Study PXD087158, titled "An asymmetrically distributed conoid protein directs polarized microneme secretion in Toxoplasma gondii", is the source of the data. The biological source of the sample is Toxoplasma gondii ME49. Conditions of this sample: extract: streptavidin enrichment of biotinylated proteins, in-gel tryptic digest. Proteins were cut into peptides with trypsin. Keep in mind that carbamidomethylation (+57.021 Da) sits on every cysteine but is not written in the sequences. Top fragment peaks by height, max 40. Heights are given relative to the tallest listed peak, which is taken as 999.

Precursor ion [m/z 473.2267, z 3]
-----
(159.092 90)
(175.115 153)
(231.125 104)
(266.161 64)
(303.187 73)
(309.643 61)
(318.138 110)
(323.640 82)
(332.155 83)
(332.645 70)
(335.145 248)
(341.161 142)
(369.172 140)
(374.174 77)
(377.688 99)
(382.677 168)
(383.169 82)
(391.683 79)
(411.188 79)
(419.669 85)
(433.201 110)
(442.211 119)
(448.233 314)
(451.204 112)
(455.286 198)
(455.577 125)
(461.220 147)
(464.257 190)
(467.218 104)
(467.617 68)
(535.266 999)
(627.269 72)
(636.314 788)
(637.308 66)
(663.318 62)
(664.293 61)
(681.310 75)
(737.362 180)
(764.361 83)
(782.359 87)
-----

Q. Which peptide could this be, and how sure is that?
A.
  KHWNDTTSICR - very strong, 99%

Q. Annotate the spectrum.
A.
Imm-W	159.092
b2	266.161
b5-18^2+	332.155
b5-17^2+	332.645
b5^2+	341.161
b6-18^2+	382.677
b6-17^2+	383.169
b6^2+	391.683
b7-18^2+	433.201
b7^2+	442.211
y3	448.233
precursor-18^3+	467.218
y4	535.266
y5	636.314
b5	681.310
y6	737.362
b6	782.359

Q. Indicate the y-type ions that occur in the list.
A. y3, y4, y5 and y6.

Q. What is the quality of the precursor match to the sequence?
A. That is an error of +1.0 ppm, since the calculated m/z is 473.2262.

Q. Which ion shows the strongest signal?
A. The peak at m/z 535.266 is y4: the last 4 residues (SICR), charge 1+.

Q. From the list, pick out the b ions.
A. b2, b5, b6 and b7.